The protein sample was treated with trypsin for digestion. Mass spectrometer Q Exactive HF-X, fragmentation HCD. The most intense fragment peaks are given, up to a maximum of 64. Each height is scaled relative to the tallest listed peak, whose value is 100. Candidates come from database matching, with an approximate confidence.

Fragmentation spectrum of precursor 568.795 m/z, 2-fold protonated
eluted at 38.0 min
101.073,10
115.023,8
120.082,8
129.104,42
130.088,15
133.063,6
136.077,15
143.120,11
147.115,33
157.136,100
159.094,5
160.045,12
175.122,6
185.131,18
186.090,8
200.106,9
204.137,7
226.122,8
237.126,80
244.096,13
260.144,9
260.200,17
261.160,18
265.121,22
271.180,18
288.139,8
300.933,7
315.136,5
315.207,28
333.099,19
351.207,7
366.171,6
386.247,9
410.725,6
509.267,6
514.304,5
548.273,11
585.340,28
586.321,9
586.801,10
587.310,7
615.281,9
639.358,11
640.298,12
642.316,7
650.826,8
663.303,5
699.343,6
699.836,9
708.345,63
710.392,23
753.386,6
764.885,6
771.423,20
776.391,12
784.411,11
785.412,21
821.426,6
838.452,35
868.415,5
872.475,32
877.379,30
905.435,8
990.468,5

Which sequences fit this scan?
TYTWAQAPAK
Assignment confidence: highly likely
Lower-ranked matches: none found

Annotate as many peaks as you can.
* 147.115 = y(1)
* 315.207 = y(3)
* 386.247 = y(4)
* 514.304 = y(5)
* 585.340 = y(6)
* 771.423 = y(7)
* 872.475 = y(8)
* 265.121 = b(2)
* 366.171 = b(3)
* 129.104 = y(1)-H2O
* 130.088 = y(1)-NH3
* 509.267 = y(9)-H2O^2+
* 237.126 = a(2)
* 101.073 = Q immonium
* 136.077 = Y immonium
* 159.094 = W immonium
Probable second peptide in the scan: GAGIQATYTVR, 2+, precursor 568.82. Ions: y(1) 175.122, b(3) 186.090, y(5) 639.358, y(6) 710.392, y(7) 838.452